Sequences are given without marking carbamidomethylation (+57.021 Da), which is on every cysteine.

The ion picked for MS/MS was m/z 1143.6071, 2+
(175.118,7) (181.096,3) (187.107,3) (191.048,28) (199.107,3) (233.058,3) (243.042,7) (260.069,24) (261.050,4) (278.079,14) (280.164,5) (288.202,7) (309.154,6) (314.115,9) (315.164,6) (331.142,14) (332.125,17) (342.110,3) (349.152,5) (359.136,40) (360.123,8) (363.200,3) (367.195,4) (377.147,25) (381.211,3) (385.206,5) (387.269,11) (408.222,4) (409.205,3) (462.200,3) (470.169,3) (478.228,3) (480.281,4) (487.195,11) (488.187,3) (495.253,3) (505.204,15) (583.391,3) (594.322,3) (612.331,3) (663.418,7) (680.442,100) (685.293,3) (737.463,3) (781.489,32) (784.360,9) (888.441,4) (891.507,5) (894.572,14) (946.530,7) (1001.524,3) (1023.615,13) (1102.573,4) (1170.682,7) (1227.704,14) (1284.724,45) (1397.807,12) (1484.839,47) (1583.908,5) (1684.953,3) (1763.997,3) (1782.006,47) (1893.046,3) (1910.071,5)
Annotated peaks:
* 175.12 = y1
* 288.20 = y2
* 387.27 = y3
* 583.39 = y5
* 680.44 = y6
* 781.49 = y7
* 894.57 = y8
* 1023.62 = y9
* 1170.68 = y10
* 1227.70 = y11
* 1284.72 = y12
* 1397.81 = y13
* 1484.84 = y14
* 1583.91 = y15
* 1684.95 = y16
* 1782.01 = y17
* 891.51 = y17^2+
* 1910.07 = y18
* 191.05 = b1
* 278.08 = b2
* 377.15 = b3
* 505.20 = b4
* 663.42 = y6-NH3
* 1764.00 = y17-H2O
* 1893.05 = y18-NH3
* 946.53 = y18-H2O^2+
* 260.07 = b2-H2O
* 359.14 = b3-H2O
* 487.20 = b4-H2O
* 685.29 = b6-H2O
* 784.36 = b7-H2O
* 349.15 = a3
* 181.10 = internal-PT-H2O
* 187.11 = internal-SV
* 199.11 = internal-PT
* 315.16 = internal-SVQ
* 385.21 = internal-PTVS
Putative IDs:
- (carb)-M(ox)SVQPTVSLGGFEITPPVVLR, 99%
Error: -4.1 ppm | Explained intensity: 82% | Protein: Nucleophosmin (NPM1, P06748) | Location: 81-101 | Precursor neutral mass: 2285.200 Da

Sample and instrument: The sample derives from Homo sapiens. Experimental condition: run type: fraction series; strain: HEK293; material: cells; dose: 1 mg peptide; fraction: 01. Digestion: trypsin. Fragment ions were generated by HCD.